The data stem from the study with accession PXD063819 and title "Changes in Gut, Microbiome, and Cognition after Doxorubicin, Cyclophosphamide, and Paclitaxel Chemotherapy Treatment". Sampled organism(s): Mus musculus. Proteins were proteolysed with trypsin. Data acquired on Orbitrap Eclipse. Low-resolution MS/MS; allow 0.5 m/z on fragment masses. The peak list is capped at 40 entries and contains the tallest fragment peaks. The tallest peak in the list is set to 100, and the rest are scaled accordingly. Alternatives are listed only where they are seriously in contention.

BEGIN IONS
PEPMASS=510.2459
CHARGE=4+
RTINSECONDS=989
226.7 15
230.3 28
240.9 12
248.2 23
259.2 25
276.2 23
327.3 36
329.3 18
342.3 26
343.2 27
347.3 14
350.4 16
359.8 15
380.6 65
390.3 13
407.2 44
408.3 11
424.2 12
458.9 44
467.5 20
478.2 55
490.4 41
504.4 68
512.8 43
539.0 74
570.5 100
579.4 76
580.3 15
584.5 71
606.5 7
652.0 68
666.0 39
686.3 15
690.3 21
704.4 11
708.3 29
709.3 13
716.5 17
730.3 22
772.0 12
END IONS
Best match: (tmt)-LHGRPGC(cam)C(cam)YETAMTR
Probability correct: 99%
PTMs: a TMT 6/10/11-plex tag on the N-terminus, carbamidomethylation on C7 and carbamidomethylation on C8 | Elemental formula: C81[13C]4H137N26[15N]O25S3 | Error: -0.0 ppm | Matched intensity: 41% | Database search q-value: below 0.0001 | From protein: Peroxisomal carnitine O-octanoyltransferase (Crot, Q9DC50) | Protein positions: 431-445 | Precursor neutral mass: 2036.954 Da | Order not fixed by the main ion series: G3-R4, P5-G6, T14-R15
Marked peaks: b2^2+ 240.9, y2 276.2, b1 343.2, b4^2+ 347.3, y3 407.2, y3 isotope 408.3, b6^2+ 424.2, y4 478.2, b7^2+ 504.4, y5 579.4, y5 isotope 580.3, b8^2+ 584.5, b9^2+ 666.0, y6 708.3, y6 isotope 709.3, b10^2+ 730.3